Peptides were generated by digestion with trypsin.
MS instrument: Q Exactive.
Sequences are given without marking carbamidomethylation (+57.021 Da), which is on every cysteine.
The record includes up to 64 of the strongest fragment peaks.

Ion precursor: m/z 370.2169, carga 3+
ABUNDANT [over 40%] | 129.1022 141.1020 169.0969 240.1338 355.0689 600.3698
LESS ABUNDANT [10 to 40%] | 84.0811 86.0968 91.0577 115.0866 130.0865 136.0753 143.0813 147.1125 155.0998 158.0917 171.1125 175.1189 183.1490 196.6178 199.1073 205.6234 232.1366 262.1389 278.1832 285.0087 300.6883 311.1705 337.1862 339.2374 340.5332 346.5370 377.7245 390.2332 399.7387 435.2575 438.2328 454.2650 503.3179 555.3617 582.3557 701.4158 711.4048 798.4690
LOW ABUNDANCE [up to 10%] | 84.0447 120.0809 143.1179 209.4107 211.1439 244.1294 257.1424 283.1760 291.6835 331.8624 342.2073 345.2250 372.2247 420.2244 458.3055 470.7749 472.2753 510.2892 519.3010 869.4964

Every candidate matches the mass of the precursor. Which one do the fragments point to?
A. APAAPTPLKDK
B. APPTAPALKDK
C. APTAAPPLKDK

Candidate A.

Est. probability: 0.99
Labelled peaks: immonium K-NH3 at 84.0811; immonium L/I at 86.0968; internal AA-CO at 115.0866; y1-H2O at 129.1022; y1-NH3 at 130.0865; a2 at 141.1020; internal AA at 143.0813; y1 at 147.1125; b2 at 169.0969; internal PT-CO at 171.1125; internal PL-CO at 183.1490; internal PT at 199.1073; internal PL at 211.1439; b3 at 240.1338; y2-H2O at 244.1294; y2 at 262.1389; a4 at 283.1760; y5-H2O²⁺ at 291.6835; y5²⁺ at 300.6883; b4 at 311.1705; internal PAAP at 337.1862; internal PLK at 339.2374; y6-H2O²⁺ at 342.2073; y10³⁺ at 346.5370; y3-H2O at 372.2247; y3 at 390.2332; y7²⁺ at 399.7387; y8²⁺ at 435.2575; internal PAAPT at 438.2328; internal PLKD at 454.2650; y9²⁺ at 470.7749; y4 at 503.3179; y10²⁺ at 519.3010; y5-H2O at 582.3557; y5 at 600.3698; y6 at 701.4158; y7 at 798.4690